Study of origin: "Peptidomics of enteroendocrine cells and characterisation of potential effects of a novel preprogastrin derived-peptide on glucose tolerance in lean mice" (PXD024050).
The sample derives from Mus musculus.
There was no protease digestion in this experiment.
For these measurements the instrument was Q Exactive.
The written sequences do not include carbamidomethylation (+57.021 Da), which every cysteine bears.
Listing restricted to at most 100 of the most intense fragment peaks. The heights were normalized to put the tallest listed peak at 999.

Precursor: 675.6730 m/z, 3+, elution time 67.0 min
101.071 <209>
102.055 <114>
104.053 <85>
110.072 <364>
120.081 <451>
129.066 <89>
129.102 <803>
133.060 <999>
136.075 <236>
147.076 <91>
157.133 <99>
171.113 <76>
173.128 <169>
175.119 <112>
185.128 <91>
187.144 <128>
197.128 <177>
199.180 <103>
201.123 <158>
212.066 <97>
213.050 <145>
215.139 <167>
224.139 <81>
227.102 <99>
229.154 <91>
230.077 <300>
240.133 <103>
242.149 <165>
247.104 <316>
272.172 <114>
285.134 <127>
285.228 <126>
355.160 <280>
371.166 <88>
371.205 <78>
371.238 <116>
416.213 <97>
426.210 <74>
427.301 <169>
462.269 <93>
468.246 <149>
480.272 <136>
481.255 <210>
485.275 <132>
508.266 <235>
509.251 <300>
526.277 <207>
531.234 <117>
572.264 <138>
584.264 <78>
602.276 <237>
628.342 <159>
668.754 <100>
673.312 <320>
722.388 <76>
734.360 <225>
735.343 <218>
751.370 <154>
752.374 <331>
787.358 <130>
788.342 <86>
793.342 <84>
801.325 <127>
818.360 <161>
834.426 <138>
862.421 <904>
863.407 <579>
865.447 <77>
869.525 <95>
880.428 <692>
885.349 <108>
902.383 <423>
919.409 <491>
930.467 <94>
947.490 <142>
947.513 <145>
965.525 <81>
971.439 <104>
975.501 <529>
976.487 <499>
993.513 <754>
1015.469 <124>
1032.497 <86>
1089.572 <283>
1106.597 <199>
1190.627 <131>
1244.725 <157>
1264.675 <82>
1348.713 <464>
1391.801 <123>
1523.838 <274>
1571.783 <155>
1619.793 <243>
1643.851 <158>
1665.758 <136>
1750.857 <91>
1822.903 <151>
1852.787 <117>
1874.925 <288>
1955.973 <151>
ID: QLFHPEQLITGKEDAANN
Chance of being right: 0.99
Alternatives: none found
Mods: none; Elemental formula: C88H137N25O30; Theoretical neutral mass: 2023.9963 Da; Error: +0.4 ppm; Explained intensity: 60%; Stretches of unproven order: Q1-L2, F3-H4, P5-E6, K12-A16
Assignments:
133.060: y_1
862.421: b_7-H2O
993.513: b_8
880.428: b_7
863.407: b_7-NH3
975.501: b_8-H2O
976.487: b_8-NH3
919.409: y_9
120.081: imm. F
902.383: y_9-NH3
110.072: imm. H
752.374: b_6
247.104: y_2
509.251: b_4-NH3
230.077: y_2-NH3
1874.925: b_17-H2O
1089.572: b_9-NH3
355.160: int(PEQ)
1619.793: b_14-NH3
508.266: b_4-H2O
734.360: b_6-H2O
735.343: b_6-NH3
101.071: a_1
526.277: b_4
1106.597: b_9
197.128: int(IT-H2O)
215.139: int(IT)
242.149: b_2
818.360: y_8
468.246: int(PEQL)
1190.627: b_10-NH3
187.144: int(IT-CO)
285.134: int(FH)
801.325: y_8-NH3
1015.469: y_10-NH3
102.055: imm. E
227.102: int(PE)
416.213: int(TGKE)
371.166: y_4-H2O
1032.497: y_10
1264.675: b_11
224.139: b_2-H2O
965.525: a_8
371.205: b_3-H2O